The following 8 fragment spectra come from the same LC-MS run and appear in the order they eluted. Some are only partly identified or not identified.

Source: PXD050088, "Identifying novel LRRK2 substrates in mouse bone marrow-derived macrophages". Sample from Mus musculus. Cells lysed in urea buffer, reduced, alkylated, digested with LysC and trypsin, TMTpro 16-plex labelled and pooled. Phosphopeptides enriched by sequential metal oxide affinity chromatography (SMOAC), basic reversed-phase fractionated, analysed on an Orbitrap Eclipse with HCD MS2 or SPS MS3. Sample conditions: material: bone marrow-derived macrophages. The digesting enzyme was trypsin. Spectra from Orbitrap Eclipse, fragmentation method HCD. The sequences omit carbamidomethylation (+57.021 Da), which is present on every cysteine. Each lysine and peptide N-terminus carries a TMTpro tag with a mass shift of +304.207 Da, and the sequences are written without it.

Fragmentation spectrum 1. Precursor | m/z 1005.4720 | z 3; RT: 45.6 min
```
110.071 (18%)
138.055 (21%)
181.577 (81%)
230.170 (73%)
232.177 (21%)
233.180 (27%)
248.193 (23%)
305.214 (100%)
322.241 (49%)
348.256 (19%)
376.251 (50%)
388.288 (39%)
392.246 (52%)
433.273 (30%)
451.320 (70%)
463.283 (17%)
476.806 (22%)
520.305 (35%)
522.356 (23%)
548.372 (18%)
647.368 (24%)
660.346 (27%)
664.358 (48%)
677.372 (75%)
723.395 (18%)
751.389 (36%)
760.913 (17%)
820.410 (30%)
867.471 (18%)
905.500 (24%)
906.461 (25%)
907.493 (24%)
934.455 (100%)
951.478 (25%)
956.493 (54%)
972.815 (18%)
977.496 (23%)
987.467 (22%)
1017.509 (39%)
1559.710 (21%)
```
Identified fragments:
677.372  y7
433.273  b1
520.305  b2
476.806  b3++
647.368  b6++
660.346  y7-NH3
1017.509  y10-CH4SO
760.913  b9-H3PO4++
972.815  precursor-H3PO4+++
305.214  whole tag
Best match: QSKPEDS[Phospho]ASAEDM[Oxidation]EQPPGPGPR
How sure: low
Not ruled out: QSKPEDSAS[Phospho]AEDM[Oxidation]EQPPGPGPR (low)
Too few site-determining ions to place the modification firmly.

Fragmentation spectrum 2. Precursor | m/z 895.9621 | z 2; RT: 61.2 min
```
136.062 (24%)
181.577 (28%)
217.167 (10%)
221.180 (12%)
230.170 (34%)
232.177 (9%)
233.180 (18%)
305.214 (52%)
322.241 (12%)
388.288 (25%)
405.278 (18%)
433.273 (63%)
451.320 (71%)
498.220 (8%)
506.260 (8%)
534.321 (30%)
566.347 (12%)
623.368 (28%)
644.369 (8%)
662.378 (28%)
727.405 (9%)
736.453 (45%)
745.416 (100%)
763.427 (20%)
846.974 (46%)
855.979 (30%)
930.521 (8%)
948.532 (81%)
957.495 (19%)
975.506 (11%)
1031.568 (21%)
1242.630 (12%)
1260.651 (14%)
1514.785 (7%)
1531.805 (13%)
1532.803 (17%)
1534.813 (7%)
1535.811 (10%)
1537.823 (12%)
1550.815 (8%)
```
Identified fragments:
451.320  y1
566.347  y2
623.368  y3
736.453  y4
948.532  y6
433.273  b1
534.321  b2
662.378  b3
930.521  y6-H2O
1031.568  y7-H3PO4
644.369  b3-H2O
745.416  b4-H3PO4
957.495  b6-H3PO4
1242.630  b9-H3PO4
405.278  a1
846.974  precursor-H3PO4++
498.220  internal PDLGD
305.214  whole tag
Best match: QTQT[Phospho]PDLGDK
How sure: high
Not ruled out: none close
Precursor error: -0.7 ppm

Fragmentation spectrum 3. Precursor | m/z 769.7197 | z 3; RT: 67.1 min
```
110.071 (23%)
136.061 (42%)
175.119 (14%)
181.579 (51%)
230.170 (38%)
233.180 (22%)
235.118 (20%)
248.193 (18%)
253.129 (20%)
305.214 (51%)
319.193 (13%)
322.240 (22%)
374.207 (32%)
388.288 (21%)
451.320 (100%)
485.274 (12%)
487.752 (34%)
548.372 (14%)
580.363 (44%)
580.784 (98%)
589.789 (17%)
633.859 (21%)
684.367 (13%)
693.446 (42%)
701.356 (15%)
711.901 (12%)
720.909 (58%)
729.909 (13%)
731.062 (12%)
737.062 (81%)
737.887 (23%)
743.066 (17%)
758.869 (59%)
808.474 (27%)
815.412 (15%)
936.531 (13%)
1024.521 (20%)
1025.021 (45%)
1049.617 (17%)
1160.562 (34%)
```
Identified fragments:
451.320  y1
580.363  y2
693.446  y3
808.474  y4
936.531  y5
1049.617  y6
374.207  b5++
487.752  b8-H3PO4++
1160.562  b10-H3PO4
580.784  b10-H3PO4++
701.356  b12-H3PO4++
758.869  b13-H3PO4++
815.412  b14-H3PO4++
737.062  precursor-H3PO4+++
305.214  whole tag
Best match: GGRGDTGS[Phospho]ADIQDLEK
How sure: medium
Not ruled out: GGRGDT[Phospho]GSADIQDLEK (very low)
Too few site-determining ions to place the modification firmly.

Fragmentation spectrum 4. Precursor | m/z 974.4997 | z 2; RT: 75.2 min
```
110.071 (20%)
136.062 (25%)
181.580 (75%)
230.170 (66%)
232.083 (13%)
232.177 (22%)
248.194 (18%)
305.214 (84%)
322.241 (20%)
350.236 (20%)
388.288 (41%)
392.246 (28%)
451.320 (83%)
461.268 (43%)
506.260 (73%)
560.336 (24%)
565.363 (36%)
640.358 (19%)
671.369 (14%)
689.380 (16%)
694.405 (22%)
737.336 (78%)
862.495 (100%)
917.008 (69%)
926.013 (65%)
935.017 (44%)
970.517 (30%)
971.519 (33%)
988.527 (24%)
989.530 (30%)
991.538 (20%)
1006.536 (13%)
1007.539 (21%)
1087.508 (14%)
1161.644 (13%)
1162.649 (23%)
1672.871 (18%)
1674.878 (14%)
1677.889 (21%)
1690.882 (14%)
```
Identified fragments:
451.320  y1
565.363  y2
694.405  y3
862.495  y5
991.538  y6
1161.644  y8
392.246  b1
461.268  b2-H3PO4
560.336  b3-H3PO4
689.380  b4-H3PO4
988.527  b7-H3PO4
305.214  whole tag
Best match: SS[Phospho]VEGLEPAENK
How sure: high
Not ruled out: none close
Precursor error: +0.1 ppm

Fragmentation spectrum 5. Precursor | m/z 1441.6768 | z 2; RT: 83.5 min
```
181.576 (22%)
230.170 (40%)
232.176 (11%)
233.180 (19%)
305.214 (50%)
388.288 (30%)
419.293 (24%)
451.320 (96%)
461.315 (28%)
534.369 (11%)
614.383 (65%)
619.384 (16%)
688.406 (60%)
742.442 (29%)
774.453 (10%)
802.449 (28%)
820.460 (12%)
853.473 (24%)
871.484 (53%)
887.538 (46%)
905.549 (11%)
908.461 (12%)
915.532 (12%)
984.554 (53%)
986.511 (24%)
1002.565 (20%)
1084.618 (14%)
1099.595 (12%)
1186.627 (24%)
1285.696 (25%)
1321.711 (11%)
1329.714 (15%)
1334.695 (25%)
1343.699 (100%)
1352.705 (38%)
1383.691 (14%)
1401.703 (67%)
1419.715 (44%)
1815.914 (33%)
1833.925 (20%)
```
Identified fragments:
451.320  y1
614.383  y2
742.442  y3
871.484  y4
986.511  y5
1099.595  y6
1186.627  y7
1285.696  y8
461.315  b1
619.384  b3
820.460  b5
853.473  y4-H2O
1383.691  y9-NH3
688.406  b4-H2O
802.449  b5-H2O
915.532  b6-H2O
1002.565  b7-H3PO4
534.369  a2
305.214  whole tag
Best match: RTGSNIS[Phospho]GASS[Phospho]DVSLDEQYK
How sure: low
Not ruled out: RTGSNIS[Phospho]GAS[Phospho]SDVSLDEQYK (very low); RTGSNISGAS[Phospho]S[Phospho]DVSLDEQYK (very low); RTGS[Phospho]NISGASS[Phospho]DVSLDEQYK (very low)
Too few site-determining ions to place the modification firmly.

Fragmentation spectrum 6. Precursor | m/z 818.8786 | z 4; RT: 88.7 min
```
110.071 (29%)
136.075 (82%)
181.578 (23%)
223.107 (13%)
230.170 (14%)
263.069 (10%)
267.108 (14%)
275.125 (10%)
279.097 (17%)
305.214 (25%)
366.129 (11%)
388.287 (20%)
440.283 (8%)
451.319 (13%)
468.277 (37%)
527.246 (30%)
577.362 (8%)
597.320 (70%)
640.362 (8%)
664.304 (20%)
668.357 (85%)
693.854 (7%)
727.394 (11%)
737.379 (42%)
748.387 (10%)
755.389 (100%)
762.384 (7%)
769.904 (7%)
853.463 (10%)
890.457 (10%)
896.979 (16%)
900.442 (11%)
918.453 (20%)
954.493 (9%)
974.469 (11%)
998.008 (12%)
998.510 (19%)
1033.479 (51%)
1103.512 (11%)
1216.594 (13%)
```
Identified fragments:
527.246  y4
664.304  y5
468.277  b1
597.320  b2
668.357  b3
755.389  b4
918.453  b5
1033.479  b6
974.469  y8-H3PO4
1103.512  y9-H3PO4
1216.594  y10-H3PO4
853.463  y12-H3PO4++
896.979  y13-H3PO4++
954.493  y14-H3PO4++
998.008  y15-H3PO4++
737.379  b4-H2O
900.442  b5-H2O
440.283  a1
640.362  a3
727.394  a4
890.457  a5
263.069  internal DM[Oxidation]
267.108  internal HE
275.125  internal HH
279.097  internal YD
366.129  internal SYD
577.362  internal SGK
110.071  Imm-H
136.075  Imm-Y
305.214  whole tag
998.510  y15-H3PO4++ M+1
Best match: YEASYDM[Oxidation]SDSGKLES[Phospho]LQHHEEL
How sure: high
Not ruled out: none close
Precursor error: -0.7 ppm

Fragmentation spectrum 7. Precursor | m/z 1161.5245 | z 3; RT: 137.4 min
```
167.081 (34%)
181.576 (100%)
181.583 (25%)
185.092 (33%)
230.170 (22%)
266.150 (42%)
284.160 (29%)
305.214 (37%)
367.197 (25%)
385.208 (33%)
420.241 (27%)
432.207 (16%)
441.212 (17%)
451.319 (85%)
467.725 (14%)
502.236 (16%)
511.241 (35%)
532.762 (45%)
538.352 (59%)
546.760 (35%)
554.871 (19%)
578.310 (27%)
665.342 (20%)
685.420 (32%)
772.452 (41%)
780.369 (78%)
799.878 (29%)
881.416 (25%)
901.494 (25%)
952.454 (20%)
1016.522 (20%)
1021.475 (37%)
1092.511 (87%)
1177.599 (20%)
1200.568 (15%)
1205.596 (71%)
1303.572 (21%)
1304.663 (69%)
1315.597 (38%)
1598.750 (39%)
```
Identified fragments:
451.319  y1
538.352  y2
685.420  y3
772.452  y4
901.494  y5
1016.522  y6
420.241  b1
578.310  b3
665.342  b4
780.369  b5
881.416  b6
952.454  b7
1303.572  b10
1200.568  y8-H3PO4
1315.597  y9-H3PO4
1598.750  y12-H3PO4
799.878  y12-H3PO4++
1021.475  b8-H3PO4
1092.511  b9-H3PO4
1205.596  b10-H3PO4
1304.663  b11-H3PO4
167.081  internal PS-H2O
185.092  internal PS
266.150  internal VPS-H2O
284.160  internal VPS
385.208  internal PSVT
305.214  whole tag
Best match: DSASDTAS[Phospho]AIVPSVTPSVDS[Phospho]DDESFSK
How sure: high
Not ruled out: none close
Precursor error: -1.2 ppm

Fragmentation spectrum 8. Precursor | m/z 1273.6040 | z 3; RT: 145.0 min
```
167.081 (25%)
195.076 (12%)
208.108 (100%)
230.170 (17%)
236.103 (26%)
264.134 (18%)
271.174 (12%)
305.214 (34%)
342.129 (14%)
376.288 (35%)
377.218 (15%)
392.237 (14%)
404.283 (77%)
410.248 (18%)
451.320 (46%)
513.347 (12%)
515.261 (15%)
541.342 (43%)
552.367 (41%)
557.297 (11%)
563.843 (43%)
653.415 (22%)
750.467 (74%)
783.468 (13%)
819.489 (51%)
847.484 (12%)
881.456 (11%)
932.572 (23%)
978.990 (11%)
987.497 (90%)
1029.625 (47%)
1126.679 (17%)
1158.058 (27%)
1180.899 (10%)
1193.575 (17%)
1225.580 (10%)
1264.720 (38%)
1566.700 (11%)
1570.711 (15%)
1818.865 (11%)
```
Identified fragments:
404.283  b1
541.342  b2
271.174  b2++
783.468  b4
392.237  b4++
557.297  b7++
881.456  b12++
987.497  b14++
1158.058  b17++
1193.575  b18++
978.990  b14-NH3++
376.288  a1
513.347  a2
342.129  internal EPD
305.214  whole tag
Best match: VHLEESNLSYREPDPEDAVGGS[Phospho]GEAEEHLIR
How sure: fairly high
Not ruled out: none close
Precursor error: +3.8 ppm